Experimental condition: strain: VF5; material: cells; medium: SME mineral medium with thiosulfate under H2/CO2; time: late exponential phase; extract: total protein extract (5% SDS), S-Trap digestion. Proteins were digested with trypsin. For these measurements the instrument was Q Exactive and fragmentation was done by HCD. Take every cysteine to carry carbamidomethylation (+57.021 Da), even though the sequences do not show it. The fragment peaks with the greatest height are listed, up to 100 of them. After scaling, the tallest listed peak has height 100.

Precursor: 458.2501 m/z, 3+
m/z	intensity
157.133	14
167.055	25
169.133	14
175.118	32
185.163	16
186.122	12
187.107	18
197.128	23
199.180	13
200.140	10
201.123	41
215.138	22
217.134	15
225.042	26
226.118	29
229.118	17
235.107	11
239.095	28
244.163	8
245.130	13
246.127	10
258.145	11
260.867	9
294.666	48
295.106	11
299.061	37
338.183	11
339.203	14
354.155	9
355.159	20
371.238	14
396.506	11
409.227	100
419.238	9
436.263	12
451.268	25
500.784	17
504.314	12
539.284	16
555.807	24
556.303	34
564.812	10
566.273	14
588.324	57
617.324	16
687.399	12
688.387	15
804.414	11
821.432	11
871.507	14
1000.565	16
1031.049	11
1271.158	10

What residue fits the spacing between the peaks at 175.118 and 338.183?
The gap amounts to 163.065; the matching residue is tyrosine (Y) at residue mass 163.063.

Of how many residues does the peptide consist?
Peptide length = 11 residues.

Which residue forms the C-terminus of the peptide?
That is arginine (R).

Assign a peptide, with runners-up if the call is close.
FPQEALVHIYR (confidence 0.99)

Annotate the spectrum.
175.118 → y1
217.134 → a2
245.130 → b2
294.666 → y4++
338.183 → y2
355.159 → PQE internal
409.227 → y10+++
436.263 → y7++
451.268 → y3
500.784 → y8++
539.284 → PQEAL internal
555.807 → y9-H2O++
556.303 → y9-NH3++
564.812 → y9++
588.324 → y4
687.399 → y5
871.507 → y7
1000.565 → y8